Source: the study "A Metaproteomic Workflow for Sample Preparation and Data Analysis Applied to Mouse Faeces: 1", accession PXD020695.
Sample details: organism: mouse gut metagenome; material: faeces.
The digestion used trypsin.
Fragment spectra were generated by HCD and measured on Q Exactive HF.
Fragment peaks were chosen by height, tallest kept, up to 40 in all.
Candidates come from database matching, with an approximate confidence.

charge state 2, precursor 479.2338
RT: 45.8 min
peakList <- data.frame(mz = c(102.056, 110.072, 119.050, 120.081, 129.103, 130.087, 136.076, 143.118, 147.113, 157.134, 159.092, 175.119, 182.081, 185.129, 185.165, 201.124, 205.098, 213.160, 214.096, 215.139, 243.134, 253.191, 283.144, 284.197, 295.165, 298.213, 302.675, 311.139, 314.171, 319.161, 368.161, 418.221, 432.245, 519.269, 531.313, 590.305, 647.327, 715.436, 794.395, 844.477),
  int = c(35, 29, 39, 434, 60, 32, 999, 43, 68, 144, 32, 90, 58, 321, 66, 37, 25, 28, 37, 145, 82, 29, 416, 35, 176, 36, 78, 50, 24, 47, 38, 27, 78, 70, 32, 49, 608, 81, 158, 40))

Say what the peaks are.
- y1, 175.12
- y3, 418.22
- y4, 519.27
- y5, 590.31
- y6, 647.33
- y7, 794.40
- b2, 311.14
- b3, 368.16
- a2, 283.14
- internal FG, 205.10
- imm. F, 120.08
- imm. Y, 136.08
- imm. W, 159.09

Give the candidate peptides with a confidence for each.
1. YFGATGWR 99%